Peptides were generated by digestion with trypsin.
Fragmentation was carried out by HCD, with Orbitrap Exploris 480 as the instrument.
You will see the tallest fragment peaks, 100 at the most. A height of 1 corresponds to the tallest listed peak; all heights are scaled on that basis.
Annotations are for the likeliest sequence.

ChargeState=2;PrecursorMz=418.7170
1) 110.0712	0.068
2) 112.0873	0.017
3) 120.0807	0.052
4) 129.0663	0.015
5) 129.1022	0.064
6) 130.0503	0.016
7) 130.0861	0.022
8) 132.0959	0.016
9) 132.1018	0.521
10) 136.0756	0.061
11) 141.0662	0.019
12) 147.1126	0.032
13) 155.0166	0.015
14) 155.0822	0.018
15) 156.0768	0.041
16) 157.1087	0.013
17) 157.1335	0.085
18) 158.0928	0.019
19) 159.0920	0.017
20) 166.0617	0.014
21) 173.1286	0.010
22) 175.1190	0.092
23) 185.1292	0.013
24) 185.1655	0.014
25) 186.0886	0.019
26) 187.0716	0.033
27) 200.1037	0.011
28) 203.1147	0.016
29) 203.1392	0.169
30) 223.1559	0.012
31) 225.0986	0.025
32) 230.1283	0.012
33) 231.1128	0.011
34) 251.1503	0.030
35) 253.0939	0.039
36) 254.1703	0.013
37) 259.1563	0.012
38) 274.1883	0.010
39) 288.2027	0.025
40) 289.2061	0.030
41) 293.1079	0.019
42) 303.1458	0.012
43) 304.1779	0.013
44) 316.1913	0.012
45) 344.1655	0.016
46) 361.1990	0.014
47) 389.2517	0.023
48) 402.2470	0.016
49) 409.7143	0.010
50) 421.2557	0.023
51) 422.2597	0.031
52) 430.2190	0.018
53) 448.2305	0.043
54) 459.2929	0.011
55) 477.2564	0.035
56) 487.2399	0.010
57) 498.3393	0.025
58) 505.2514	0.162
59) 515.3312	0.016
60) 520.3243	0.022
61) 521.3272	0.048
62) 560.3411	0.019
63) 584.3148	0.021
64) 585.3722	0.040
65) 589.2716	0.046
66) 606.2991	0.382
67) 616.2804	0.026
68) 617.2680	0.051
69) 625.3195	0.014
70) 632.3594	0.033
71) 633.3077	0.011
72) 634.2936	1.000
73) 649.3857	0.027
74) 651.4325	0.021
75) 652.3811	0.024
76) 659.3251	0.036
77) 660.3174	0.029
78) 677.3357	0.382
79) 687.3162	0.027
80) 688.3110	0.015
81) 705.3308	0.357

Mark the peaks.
{"634.29": "b6", "132.10": "y1", "606.30": "a6", "677.34": "a7", "705.33": "b7", "203.14": "y2", "505.25": "b5", "120.08": "F immonium", "617.27": "b6-NH3", "448.23": "b4", "477.26": "a5", "187.07": "int. GE", "687.32": "b7-H2O", "616.28": "b6-H2O", "430.22": "b4-H2O", "112.09": "R-NH3 immonium", "688.31": "b7-NH3", "361.20": "b3", "304.18": "b2", "185.13": "y2-H2O", "487.24": "b5-H2O", "409.71": "precursor-H2O²⁺"}

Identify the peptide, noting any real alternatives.
RFGSGEAI (confident)

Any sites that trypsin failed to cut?
missed=1; after R1.

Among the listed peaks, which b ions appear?
b2, b3, b4, b5, b6 and b7.

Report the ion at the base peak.
Ion: b6. m/z: 634.2936. Corresponds to the first 6 residues (RFGSGE), charge 1+.

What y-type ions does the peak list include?
y1 and y2.